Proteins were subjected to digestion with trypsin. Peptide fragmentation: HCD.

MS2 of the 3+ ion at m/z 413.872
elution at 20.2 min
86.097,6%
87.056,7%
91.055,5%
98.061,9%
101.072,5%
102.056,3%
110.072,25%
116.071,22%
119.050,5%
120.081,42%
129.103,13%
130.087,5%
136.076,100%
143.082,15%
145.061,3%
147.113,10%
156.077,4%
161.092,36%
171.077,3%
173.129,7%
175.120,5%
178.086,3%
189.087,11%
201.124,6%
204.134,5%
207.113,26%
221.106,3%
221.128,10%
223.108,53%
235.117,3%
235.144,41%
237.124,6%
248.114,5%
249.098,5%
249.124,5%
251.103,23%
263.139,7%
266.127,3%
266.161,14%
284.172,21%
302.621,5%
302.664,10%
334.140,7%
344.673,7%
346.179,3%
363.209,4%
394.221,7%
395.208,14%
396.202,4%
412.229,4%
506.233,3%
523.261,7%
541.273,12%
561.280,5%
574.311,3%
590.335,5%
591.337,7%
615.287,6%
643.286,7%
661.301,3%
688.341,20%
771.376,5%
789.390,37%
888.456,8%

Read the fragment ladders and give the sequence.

At charge 3+, a precursor m/z of 413.872 gives a neutral mass of 1238.594 Da.

From a start of water plus a proton (19.018), the y ions read from the C-terminal end:
y1 147.113: +128.095 = K
y2 284.172: +137.059 = H
y3 412.229: +128.057 = Q
y4 541.273: +129.044 = E
y5 688.341: +147.068 = F
y6 789.390: +101.049 = T
y7 888.456: +99.066 = V
From the last y ion to the intact peptide (MH+): 351.15 = an unassigned stretch

These steps get as far as {351.15}VTFEQHK, leaving the gaps open.

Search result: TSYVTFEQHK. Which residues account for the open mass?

Gap 351.15 -> TSY (351.143)
Peptide mass: 1238.593 Da (calculated).

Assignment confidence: 99%
Ions assigned: 101.072 [imm. Q] | 102.056 [imm. E] | 110.072 [imm. H] | 120.081 [imm. F] | 129.103 [y1-H2O] | 130.087 [y1-NH3] | 136.076 [imm. Y] | 147.113 [y1] | 161.092 [a2] | 171.077 [b2-H2O] | 173.129 [internal-VT-CO] | 189.087 [b2] | 201.124 [internal-VT] | 221.128 [internal-TF-CO] | 223.108 [internal-SY-CO] | 235.144 [internal-YV-CO] | 249.124 [internal-TF] | 251.103 [internal-SY] | 263.139 [internal-YV] | 266.127 [internal-QH] | 266.161 [y2-H2O] | 284.172 [y2] | 334.140 [b3-H2O] | 344.673 [y5++] | 394.221 [y3-H2O] | 395.208 [y3-NH3] | 412.229 [y3] | 523.261 [y4-H2O] | 541.273 [y4] | 688.341 [y5] | 771.376 [y6-H2O] | 789.390 [y6] | 888.456 [y7]